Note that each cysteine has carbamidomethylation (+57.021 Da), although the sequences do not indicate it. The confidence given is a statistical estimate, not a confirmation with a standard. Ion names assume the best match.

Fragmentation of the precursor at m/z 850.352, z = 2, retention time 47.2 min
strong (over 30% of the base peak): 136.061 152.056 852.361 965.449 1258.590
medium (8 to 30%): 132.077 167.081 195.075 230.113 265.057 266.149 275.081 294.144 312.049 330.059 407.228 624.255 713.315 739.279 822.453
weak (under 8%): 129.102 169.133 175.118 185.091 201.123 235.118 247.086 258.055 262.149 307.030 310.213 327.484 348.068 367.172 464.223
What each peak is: y_2 +PN at 230.113; y_3 +H at 367.172; y_4 +P at 464.223; y_5 +C at 624.255; y_6 +D at 739.279; y_7 +I at 852.361; y_8 +L at 965.449; y_12 2+ at 713.315; b_2 +NC at 275.081; b_2-NH3 at 258.055; a_2 at 247.086; internal-PVL at 310.213
Candidate: NCPS[Phospho]PVLIDCPHPN [99%]
Elemental formula: C68H107N20O25PS2 | Calculated mass: 1698.6895 Da | Cleavages seen: 8 of 13 | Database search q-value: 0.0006 | Species: Homo sapiens

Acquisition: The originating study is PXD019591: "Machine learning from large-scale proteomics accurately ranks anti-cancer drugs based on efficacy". Sample organism: Homo sapiens. Experimental condition: material: cancer cell line. The proteins were cleaved with trypsin. Tandem mass spectra were obtained on Q Exactive Plus.